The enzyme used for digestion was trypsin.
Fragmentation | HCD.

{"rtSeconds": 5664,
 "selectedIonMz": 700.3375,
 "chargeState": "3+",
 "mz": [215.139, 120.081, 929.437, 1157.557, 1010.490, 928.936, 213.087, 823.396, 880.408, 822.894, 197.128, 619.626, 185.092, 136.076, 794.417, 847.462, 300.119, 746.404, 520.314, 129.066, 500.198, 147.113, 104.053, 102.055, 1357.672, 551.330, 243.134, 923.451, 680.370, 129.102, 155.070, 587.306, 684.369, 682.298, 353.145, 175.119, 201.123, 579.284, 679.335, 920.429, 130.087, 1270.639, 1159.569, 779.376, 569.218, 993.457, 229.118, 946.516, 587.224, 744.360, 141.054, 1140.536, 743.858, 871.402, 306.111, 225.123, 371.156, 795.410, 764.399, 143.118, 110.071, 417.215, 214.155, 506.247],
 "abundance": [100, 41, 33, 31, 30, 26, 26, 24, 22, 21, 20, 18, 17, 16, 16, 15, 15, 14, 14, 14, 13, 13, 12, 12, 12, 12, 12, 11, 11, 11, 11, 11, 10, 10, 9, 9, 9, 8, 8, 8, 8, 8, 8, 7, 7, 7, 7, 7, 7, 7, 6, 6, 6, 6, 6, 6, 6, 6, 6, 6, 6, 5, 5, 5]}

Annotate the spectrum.
147.113 is y1, 551.330 is y4, 680.370 is y5, 794.417 is y6, 923.451 is y7, 1010.490 is y8, 1157.557 is y9, 579.284 is y9^2+, 1270.639 is y10, 1357.672 is y11, 679.335 is y11^2+, 743.858 is y12^2+, 779.376 is y13^2+, 822.894 is y14^2+, 880.408 is y15^2+, 928.936 is y16^2+, 619.626 is y16^3+, 243.134 is b2, 129.102 is y1-H2O, 130.087 is y1-NH3, 993.457 is y8-NH3, 1140.536 is y9-NH3, 871.402 is y15-H2O^2+, 920.429 is y16-NH3^2+, 225.123 is b2-H2O, 102.055 is a1, 215.139 is a2, 185.092 is int(PD-CO), 201.123 is int(SL), 213.087 is int(PD), 300.119 is int(PDS), 371.156 is int(PDSA), 500.198 is int(PDSAE), 120.081 is immonium F, 744.360 is y12^2+ isotope, 823.396 is y14^2+ isotope, 929.437 is y16^2+ isotope

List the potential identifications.
EIPDSAESLFSENETFRK
Reliability: 99%
Other possibilities: none close